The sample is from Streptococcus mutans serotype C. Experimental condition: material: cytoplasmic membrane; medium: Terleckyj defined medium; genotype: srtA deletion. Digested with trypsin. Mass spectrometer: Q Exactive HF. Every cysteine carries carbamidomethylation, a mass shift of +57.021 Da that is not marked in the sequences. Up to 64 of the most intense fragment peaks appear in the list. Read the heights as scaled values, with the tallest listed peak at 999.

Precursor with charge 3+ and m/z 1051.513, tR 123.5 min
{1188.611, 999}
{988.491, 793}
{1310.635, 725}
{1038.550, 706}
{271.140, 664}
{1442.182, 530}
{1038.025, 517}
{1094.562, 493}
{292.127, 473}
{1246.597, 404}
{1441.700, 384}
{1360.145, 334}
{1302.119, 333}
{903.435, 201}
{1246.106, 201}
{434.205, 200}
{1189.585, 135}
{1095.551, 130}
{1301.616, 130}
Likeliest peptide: AAQYVEDGMIVGLGTGSTAYYFVEEIGRR [strong]
Modifications: none | Calculated monoisotopic mass: 3151.5284 Da | Backbone bonds with an ion: 9 of 28 | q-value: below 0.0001 | Source protein: Ribose-5-phosphate isomerase A (rpiA, A0AAX1K3K8) | Location: 12-40 | Measured neutral mass: 3151.517 Da | Order taken from the database: A1-Q3, G8-M9, G12-L13, G14-R29
Peaks accounted for: b3 271.140; int. QY 292.127; b4 434.205; y16 2+ 903.435; y18 2+ 988.491; y19 2+ 1038.025; y20 2+ 1094.562; y22 2+ 1188.611; y23 2+ 1246.106; y23 2+ isotope 1246.597; y24-H2O 2+ 1301.616; y24-NH3 2+ 1302.119; y24 2+ 1310.635; y25 2+ 1360.145; y26 2+ 1441.700